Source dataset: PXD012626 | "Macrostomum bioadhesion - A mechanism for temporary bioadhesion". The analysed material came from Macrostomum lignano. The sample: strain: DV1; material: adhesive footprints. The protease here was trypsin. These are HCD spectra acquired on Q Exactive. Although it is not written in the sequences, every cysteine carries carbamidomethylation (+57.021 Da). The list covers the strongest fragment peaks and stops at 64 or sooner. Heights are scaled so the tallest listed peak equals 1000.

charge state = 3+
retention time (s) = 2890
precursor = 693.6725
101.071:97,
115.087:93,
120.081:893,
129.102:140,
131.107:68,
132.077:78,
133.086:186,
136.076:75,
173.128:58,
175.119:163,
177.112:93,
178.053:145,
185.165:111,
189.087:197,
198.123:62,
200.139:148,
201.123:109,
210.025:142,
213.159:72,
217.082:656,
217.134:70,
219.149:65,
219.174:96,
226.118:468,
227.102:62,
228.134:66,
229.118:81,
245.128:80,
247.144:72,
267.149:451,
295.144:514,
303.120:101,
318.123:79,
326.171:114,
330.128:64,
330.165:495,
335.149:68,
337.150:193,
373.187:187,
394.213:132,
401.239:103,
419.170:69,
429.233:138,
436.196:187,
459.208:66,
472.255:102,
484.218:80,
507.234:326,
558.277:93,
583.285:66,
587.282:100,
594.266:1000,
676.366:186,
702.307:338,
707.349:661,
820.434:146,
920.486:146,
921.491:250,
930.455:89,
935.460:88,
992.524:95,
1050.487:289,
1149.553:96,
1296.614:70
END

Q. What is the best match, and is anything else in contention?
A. SELVEPQFVDDIISATCR [0.99]

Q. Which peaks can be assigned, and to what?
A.
  175.119 y(1)+
  335.149 y(2)+
  436.196 y(3)+
  507.234 y(4)+
  594.266 y(5)+
  707.349 y(6)+
  820.434 y(7)+
  935.460 y(8)+
  1050.487 y(9)+
  1149.553 y(10)+
  1296.614 y(11)+
  217.082 b(2)+
  330.165 b(3)+
  429.233 b(4)+
  558.277 b(5)+
  930.455 b(8)+
  318.123 y(2)-NH3+
  419.170 y(3)-NH3+
  189.087 a(2)+
  401.239 a(4)+
  173.128 int. IS-CO
  185.165 int. LV-CO
  198.123 int. PQ-CO
  201.123 int. IS
  213.159 int. LV
  219.149 int. FV-CO
  226.118 int. PQ
  227.102 int. EP
  229.118 int. VE
  247.144 int. FV
  326.171 int. VEP
  330.128 int. VDD
  373.187 int. PQF
  472.255 int. PQFV
  587.282 int. PQFVD
  702.307 int. PQFVDD
  101.071 imm. Q
  120.081 imm. F